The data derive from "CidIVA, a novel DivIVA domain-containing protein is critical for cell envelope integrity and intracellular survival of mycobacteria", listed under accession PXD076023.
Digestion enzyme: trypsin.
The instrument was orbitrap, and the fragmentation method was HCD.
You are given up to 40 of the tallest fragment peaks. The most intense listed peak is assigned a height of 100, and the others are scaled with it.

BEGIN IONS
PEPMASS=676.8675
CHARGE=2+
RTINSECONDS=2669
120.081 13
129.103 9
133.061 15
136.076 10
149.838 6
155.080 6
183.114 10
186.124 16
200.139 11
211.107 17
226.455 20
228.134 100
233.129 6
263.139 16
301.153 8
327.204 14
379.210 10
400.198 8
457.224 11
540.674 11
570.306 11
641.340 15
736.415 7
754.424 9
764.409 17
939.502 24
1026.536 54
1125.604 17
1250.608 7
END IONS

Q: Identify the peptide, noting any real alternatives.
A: LNVSGGAIALGHPF [confident]

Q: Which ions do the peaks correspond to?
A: immonium F = 120.081 | a_2 = 200.139 | b_2-NH3 = 211.107 | b_2 = 228.134 | y_2 = 263.139 | internal NVS = 301.153 | b_3 = 327.204 | internal ALGH = 379.210 | y_3 = 400.198 | y_4 = 457.224 | y_5 = 570.306 | y_6 = 641.340 | y_7 = 754.424 | y_10 = 939.502 | y_11 = 1026.536 | y_12 = 1125.604

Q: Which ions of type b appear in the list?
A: b2 and b3.

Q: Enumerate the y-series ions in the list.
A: y2, y3, y4, y5, y6, y7, y10, y11 and y12.

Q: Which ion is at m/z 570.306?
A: m/z 570.306 is due to y_5, that is, the last 5 residues (LGHPF), charge 1+.

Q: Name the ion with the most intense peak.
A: The peak at m/z 228.134 is the ion b_2, which here means the first 2 residues (LN), charge 1+.